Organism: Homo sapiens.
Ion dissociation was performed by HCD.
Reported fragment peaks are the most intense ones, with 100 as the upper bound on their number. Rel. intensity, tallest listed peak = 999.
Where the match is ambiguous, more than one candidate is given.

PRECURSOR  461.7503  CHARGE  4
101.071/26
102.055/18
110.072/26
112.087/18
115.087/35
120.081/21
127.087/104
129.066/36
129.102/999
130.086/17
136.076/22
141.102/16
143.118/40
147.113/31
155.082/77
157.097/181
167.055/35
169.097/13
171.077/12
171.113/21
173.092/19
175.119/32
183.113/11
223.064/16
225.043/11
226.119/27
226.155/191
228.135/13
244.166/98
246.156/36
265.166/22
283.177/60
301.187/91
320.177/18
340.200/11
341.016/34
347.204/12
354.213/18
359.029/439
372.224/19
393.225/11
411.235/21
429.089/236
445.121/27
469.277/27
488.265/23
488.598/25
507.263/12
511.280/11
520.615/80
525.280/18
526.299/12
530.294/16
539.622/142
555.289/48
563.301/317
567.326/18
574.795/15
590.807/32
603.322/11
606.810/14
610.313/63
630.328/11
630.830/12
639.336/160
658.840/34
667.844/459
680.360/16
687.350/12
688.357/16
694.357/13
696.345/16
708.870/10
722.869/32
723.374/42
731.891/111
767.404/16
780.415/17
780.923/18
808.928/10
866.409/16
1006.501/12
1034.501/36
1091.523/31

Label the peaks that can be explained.
147.113 y1 +K | 244.166 y2 +P | 301.187 y3 +G | 372.224 y4 +A | 469.277 y5 +P | 526.299 y6 +G | 767.404 y9 +GSP | 555.289 y12++ +GER | 590.807 y13++ +A | 639.336 y14++ +P | 667.844 y15++ +G | 731.891 y16++ +K | 488.265 y16+++ | 780.415 y17++ +P | 520.615 y17+++ | 808.928 y18++ +G | 539.622 y18+++ | 563.301 y19+++ +A | 157.097 b2 +GV | 228.135 b3 +A | 567.326 b7 | 688.357 b16++ | 130.086 y1-NH3 | 226.155 y2-H2O | 283.177 y3-H2O | 354.213 y4-H2O | 630.328 y14-H2O++ | 658.840 y15-H2O++ | 723.374 y16-NH3++ | 530.294 b12-H2O++ | 129.102 a2 | 101.071 int AG-CO | 127.087 int GP-CO | 129.066 int AG | 141.102 int PA-CO | 143.118 int VA-CO | 155.082 int GP | 169.097 int PA | 171.113 int VA | 226.119 int AGP | 340.200 int GPKG | 102.055 imm. E | 112.087 imm. R-NH3 | 488.598 y16+++ iso1 | 630.830 y14-H2O++ iso1 | 780.923 y17++ iso1

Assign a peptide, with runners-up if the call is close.
GVAGPKGPAGERGSPGPAGPK
Conf.: very strong, 99%
Close rivals: none close

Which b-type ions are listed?
b2, b3, b7 and b16.